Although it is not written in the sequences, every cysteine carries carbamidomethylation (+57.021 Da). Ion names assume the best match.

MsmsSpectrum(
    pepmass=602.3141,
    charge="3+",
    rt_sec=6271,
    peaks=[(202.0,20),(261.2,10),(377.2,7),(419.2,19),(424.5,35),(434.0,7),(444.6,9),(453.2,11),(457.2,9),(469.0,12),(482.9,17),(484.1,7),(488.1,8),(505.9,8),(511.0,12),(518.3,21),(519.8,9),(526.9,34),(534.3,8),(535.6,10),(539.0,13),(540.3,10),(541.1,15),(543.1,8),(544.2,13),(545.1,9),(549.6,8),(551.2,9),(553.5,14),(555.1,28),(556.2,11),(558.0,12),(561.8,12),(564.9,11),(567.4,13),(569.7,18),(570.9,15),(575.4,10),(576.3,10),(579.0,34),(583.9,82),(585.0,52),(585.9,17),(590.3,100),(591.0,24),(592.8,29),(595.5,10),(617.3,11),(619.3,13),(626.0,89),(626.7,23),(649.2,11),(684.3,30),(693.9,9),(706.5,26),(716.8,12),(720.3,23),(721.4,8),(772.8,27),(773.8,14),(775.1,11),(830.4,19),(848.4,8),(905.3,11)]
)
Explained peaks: [(649.2, "y5"), (720.3, "y6 +A"), (848.4, "y7 +Q"), (424.5, "y7++"), (905.3, "y8 +G"), (453.2, "y8++"), (526.9, "y9++ +F"), (626.0, "y11++ +PT"), (772.8, "y13++ +YM"), (261.2, "b2 +LF"), (555.1, "b4 +YM"), (377.2, "b6++ +PT"), (543.1, "b9++ +FGQ"), (579.0, "b10++ +A"), (716.8, "b12++ +EF"), (534.3, "b9-H2O++"), (556.2, "b4 M+1"), (721.4, "y6 M+1")]
Likeliest peptide: LFYMPTFGQAEFLLK
Posterior probability: 0.99
Mods: none
Chemical formula: C89H129N17O21S
Theoretical neutral mass: 1803.9270 Da
Precursor error: -3.6 ppm
From protein: Uncharacterized protein (PMACD_LOCUS13972, A0A821WW90)
Residues: 199-213
Residues whose order the peaks leave open: L1-F2, Y3-M4, P5-T6, E11-F12, L13-K15

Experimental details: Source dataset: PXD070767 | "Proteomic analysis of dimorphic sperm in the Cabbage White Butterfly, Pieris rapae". Material from Pieris rapae rapae was analysed. Conditions of this sample: health: wild-caught adult male. Digestion of the proteins employed trypsin. Acquired on Orbitrap Fusion Lumos with CID. Fragment tolerance: 0.5 m/z.